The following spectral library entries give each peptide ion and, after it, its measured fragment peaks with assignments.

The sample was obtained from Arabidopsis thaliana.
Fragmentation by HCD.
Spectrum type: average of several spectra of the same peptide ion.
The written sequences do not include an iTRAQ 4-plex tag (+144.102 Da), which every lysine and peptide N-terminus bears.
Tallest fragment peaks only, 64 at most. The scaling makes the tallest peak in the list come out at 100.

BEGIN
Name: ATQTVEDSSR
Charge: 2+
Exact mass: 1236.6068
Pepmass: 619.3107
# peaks
130.06|5  145.11|25(cleaved tag)  145.12|13  158.09|26(y1-NH3)
173.13|6(int(TV-CO))  175.07|4(int(SS))  175.12|46(y1)  188.15|15(a1)
201.12|6(int(TV))  212.10|5(int(TQ-H2O))  216.15|20(b1)  230.11|8(int(TQ))
245.12|11(y2-NH3)  262.15|7(y2)  289.20|4(a2)  299.18|7(b2-H2O)
314.15|5  317.19|9(b2)  319.17|4  331.17|10(y3-H2O)
332.16|7(y3-NH3)  334.22|8  349.18|100(y3)  401.23|6
417.26|6(a3)  427.24|7(b3-H2O)  447.18|5(y4-NH3)  464.21|22(y4)
502.28|5  528.29|22(b4-H2O)  546.30|7(b4)  593.25|8(y5)
627.36|5(b5-H2O)  692.32|12(y6)  793.37|17(y7)  904.40|9(y8-NH3)
921.43|5(y8)  1022.47|15(y9)  1075.50|9  1093.51|23
END
Match probability: 0.99

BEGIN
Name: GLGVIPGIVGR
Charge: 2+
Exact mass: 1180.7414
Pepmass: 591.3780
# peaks
101.09|2  127.09|2(int(PG-CO))  129.10|4(int(GV-CO))  136.08|3
143.12|4(int(LG-CO))  145.11|13(cleaved tag)  155.08|25(int(PG))  157.10|2(int(GV))
157.11|3(y1-H2O)  158.09|14(y1-NH3)  171.11|3(int(LG))  172.11|7
174.14|30(a1)  175.12|32(y1)  185.16|3(int(VI-CO))  202.13|59(b1)
213.16|2(int(VI))  215.11|9(y2-NH3)  225.16|2  228.13|4
232.14|7(y2)  240.17|8  255.14|2  268.17|37(int(IPG))
270.18|4(int(LGV))  271.18|3  287.22|22(a2)  291.22|12
299.21|5  312.17|3  314.18|8(y3-NH3)  327.20|5(int(GIVG))
331.21|7(y3)  339.24|15  344.24|2(a3)  353.26|3
367.24|16(int(GVIP))  371.23|2  372.24|100(b3)  381.25|3(int(IPGI))
396.26|6  424.26|5(int(PGIVG))  441.28|4  442.31|2
443.31|58(a4)  444.58|2  471.31|66(b4)  501.32|7(y5)
537.34|2  538.34|7  556.39|3(a5)  564.31|3
580.34|2  581.34|14(y6-NH3)  584.39|17(b5)  598.37|72(y6)
693.44|3  694.43|2(y7-NH3)  711.45|22(y7)  738.46|8(b7)
810.52|6(y8)  867.54|22(y9)  980.63|7(y10)  1037.65|31
END
Match probability: 0.99

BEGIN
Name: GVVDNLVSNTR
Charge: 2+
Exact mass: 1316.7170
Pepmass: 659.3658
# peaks
101.09|4  110.07|3  145.11|38(cleaved tag)  158.09|11(y1-NH3)
174.14|38(a1)  175.12|27(y1)  187.11|2(int(VS))  200.14|5(int(NL-CO))
202.08|3(int(SN))  202.13|100(b1)  215.10|2(int(VD))  216.14|3
216.18|5  228.13|5(int(NL))  230.08|8(int(DN))  230.13|5
232.14|3  241.13|2  244.18|6  259.14|9(y2-NH3)
273.20|58(a2)  276.17|6(y2)  291.22|13  300.21|5
301.20|66(b2)  303.13|3(int(SNT))  303.18|3  315.22|4
327.20|3(int(NLV))  329.15|6(int(VDN))  343.16|8(int(DNL))  356.16|3
359.20|3  372.27|14(a3)  373.18|7(y3-NH3)  390.21|4(y3)
397.21|2  400.27|21(b3)  442.23|3(int(VDNL))  443.19|3
444.55|4  460.22|5(y4-NH3)  477.24|11(y4)  515.30|24(b4)
557.34|3  576.31|11(y5)  612.31|3(b5-NH3)  629.34|29(b5)
689.39|8(y6)  714.43|3(a6)  742.42|11(b6)  785.42|3(y7-H2O)
786.41|5(y7-NH3)  803.44|36(y7)  901.43|3(y8-NH3)  918.46|14(y8)
1017.54|9(y9)  1116.61|4(y10)  1156.62|3  1173.62|17
END
Match probability: 0.99

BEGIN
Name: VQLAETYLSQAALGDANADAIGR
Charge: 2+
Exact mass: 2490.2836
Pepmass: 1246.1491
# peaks
101.09|3  136.08|3(immonium Y)  145.11|62(cleaved tag)  157.13|4
158.09|8(y1-NH3)  172.11|3  175.12|12(y1)  196.14|2
198.09|2  214.16|3(int(QL-CO))  215.11|8(y2-NH3)  216.18|19(a1)
232.14|15(y2)  242.15|3(int(QL))  244.18|36(b1)  261.20|3
287.13|2(int(SQA))  313.18|3(int(QLA))  344.24|7(a2)  345.22|5(y3)
372.24|100(b2)  381.22|3  416.26|49(y4)  457.32|21(a3)
485.32|63(b3)  531.29|4(y5)  556.36|33(b4)  602.33|3(y6)
685.40|16(b5)  716.37|3(y7)  768.43|17(b6-H2O)  786.45|4(b6)
787.40|15(y8)  959.44|3(y10)
END
Match probability: 0.99